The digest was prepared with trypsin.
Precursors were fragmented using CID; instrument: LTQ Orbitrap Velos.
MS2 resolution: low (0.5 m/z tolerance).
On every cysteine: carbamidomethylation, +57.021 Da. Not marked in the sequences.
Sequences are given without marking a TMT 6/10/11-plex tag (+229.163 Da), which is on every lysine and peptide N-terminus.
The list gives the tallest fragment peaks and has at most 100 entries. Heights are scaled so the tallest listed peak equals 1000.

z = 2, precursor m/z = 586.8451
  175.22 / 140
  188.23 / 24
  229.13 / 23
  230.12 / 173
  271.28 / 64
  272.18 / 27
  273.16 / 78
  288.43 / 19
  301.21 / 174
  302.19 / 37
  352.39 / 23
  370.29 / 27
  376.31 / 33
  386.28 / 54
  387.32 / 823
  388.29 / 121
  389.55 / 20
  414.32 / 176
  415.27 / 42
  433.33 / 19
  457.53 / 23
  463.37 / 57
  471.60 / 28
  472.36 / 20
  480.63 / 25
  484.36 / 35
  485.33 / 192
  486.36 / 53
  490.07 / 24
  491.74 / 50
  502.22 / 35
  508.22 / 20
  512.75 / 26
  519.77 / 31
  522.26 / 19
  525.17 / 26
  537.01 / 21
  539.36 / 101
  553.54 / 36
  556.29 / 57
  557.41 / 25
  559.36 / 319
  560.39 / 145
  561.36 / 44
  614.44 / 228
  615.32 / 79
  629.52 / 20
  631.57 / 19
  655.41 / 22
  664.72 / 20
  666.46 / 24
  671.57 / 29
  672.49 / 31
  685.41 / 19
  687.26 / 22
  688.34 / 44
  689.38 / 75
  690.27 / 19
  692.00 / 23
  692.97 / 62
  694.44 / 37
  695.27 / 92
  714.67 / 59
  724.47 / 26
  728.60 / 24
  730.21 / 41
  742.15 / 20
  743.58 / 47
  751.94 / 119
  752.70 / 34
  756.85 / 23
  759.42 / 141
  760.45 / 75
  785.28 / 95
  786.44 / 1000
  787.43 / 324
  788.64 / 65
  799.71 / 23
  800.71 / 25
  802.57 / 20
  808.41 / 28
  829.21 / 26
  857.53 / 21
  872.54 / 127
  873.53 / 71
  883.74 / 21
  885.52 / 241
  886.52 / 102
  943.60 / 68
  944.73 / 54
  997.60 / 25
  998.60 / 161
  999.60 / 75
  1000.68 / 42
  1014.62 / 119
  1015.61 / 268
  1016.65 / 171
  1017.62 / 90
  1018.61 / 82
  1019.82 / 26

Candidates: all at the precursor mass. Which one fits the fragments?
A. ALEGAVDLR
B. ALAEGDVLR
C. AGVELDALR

B fits best. Matched b and y fragment ions: 10 for A, 16 for B and 7 for C.

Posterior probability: 0.99
Assignments: {"y(1)": 175.22, "a(1)": 273.16, "b(1)": 301.21, "y(3)-NH3": 370.29, "a(2)": 386.28, "y(3)": 387.32, "y(3) M+1": 388.29, "b(2)": 414.32, "b(2) M+1": 415.27, "y(4)-H2O": 484.36, "b(3)": 485.33, "b(3) M+1": 486.36, "y(5)": 559.36, "y(5) M+1": 560.39, "b(4)": 614.44, "b(4) M+1": 615.32, "y(6)": 688.34, "y(7)": 759.42, "y(7) M+1": 760.45, "b(6)": 786.44, "b(6) M+1": 787.43, "a(7)": 857.53, "y(8)": 872.54, "y(8) M+1": 873.53, "b(7)": 885.52, "b(7) M+1": 886.52, "b(8)": 998.60, "b(8) M+1": 999.60}